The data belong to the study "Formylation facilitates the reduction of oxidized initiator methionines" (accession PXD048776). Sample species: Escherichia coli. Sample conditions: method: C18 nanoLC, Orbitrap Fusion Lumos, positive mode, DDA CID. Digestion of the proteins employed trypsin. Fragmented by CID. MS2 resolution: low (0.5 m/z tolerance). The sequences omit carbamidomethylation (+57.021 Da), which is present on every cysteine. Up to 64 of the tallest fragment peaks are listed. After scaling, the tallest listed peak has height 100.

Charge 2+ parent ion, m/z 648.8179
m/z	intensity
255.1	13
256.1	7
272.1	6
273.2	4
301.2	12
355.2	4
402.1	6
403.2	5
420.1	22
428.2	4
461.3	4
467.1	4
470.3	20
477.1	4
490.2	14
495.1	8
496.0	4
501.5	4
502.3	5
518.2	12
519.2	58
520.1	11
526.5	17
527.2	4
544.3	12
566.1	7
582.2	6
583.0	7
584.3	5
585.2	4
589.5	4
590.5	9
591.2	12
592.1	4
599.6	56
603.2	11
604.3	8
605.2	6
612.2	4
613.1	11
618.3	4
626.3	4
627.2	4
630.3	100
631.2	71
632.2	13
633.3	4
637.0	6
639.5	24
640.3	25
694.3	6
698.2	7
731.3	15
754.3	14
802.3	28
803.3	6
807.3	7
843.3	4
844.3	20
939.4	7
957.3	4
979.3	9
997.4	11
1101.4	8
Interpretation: DELHAQLSNNR
Assignment confidence: secure
Competing matches: none close
Calculated monoisotopic mass: 1295.6218 Da
Bonds covered: 6 of 10
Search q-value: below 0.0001
Measured neutral mass: 1295.621 Da
Explained peaks:
y7+	802.3
precursor-H2O++	639.5
y8++	470.3
y6+	731.3
y4+	490.2
y10++	591.2
y5+	603.2
b4+	495.1
y8+	939.4
b5+	566.1
b7+	807.3
y7+ 13C	803.3
b6+	694.3
y2-NH3+	272.1
a4+	467.1
b4-H2O+	477.1